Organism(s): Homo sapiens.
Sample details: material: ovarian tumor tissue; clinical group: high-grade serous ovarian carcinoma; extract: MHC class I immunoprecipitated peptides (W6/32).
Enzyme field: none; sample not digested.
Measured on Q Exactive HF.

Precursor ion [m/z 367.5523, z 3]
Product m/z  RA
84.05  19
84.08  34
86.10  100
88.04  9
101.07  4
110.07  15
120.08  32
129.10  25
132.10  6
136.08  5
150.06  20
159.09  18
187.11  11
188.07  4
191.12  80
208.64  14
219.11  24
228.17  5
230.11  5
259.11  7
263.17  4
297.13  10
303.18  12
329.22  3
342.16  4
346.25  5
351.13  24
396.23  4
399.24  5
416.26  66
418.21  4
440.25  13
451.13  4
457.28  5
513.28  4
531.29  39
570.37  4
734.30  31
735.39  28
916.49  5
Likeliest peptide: KVTQLDQRL (very strong)
Calculated mass: 1099.6350 Da
Bond coverage: 6 of 8
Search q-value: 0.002
Protein's organism: Homo sapiens
Order taken from the database: K1-V2, Q7-R8
Fragment ions: {"Q-NH3 immonium": 84.05, "K-NH3 immonium": 84.08, "L/I immonium": 86.10, "D immonium": 88.04, "Q immonium": 101.07, "y1": 132.10, "b2": 228.17, "b3": 329.22, "y3-NH3": 399.24, "y3": 416.26, "b4-NH3": 440.25, "b4": 457.28, "y4-H2O": 513.28, "y4": 531.29, "b5": 570.37}